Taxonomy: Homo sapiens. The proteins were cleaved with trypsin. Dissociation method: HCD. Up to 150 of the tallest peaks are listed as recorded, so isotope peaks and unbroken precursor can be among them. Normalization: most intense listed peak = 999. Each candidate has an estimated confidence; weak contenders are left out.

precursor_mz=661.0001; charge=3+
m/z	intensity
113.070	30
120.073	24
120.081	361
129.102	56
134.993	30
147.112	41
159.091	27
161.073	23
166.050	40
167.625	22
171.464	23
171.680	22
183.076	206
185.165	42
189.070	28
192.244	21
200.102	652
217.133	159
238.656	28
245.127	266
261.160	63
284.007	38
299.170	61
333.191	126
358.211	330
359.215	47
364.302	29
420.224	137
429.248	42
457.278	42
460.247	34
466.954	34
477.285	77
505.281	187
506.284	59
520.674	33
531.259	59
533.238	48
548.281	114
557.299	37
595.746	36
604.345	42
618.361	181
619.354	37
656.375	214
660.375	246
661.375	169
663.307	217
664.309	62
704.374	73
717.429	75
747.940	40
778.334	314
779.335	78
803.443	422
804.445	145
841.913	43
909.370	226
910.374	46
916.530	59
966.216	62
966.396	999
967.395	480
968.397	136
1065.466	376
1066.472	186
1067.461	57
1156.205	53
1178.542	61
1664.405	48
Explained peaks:
- 120.081: immonium F
- 129.102: y1-H2O
- 147.112: y1
- 159.091: immonium W
- 161.073: internal-GM-CO
- 183.076: b2-NH3
- 189.070: internal-GM
- 200.102: b2
- 217.133: internal-PF-CO
- 245.127: internal-PF
- 261.160: internal-FL
- 299.170: b3
- 333.191: y2
- 358.211: internal-PFL
- 359.215: internal-PFL iso1
- 420.224: y3
- 457.278: internal-VPFL
- 505.281: internal-PFLF
- 506.284: internal-PFLF iso1
- 531.259: y4-NH3
- 533.238: y9++
- 548.281: y4
- 618.361: internal-PFLFI
- 656.375: b6
- 663.307: y5
- 664.309: y5 iso1
- 717.429: internal-PFLFIV
- 778.334: y6
- 779.335: y6 iso1
- 803.443: b7
- 804.445: b7 iso1
- 841.913: y14++
- 909.370: y7
- 910.374: y7 iso1
- 916.530: b8
- 966.396: y8
- 967.395: y8 iso1
- 968.397: y8 iso2
- 1065.466: y9
- 1066.472: y9 iso1
- 1178.542: y10
Top candidate: AQVPFLFIVGMDDQSWK - 99%
PTMs: none
Error: -1.5 ppm
Protein: Acyl-coenzyme A thioesterase 6 (ACOT6, Q3I5F7)
Location: 314-330
Precursor neutral mass: 1979.978 Da
Order not fixed by the main ion series: A1-Q2, P4-L6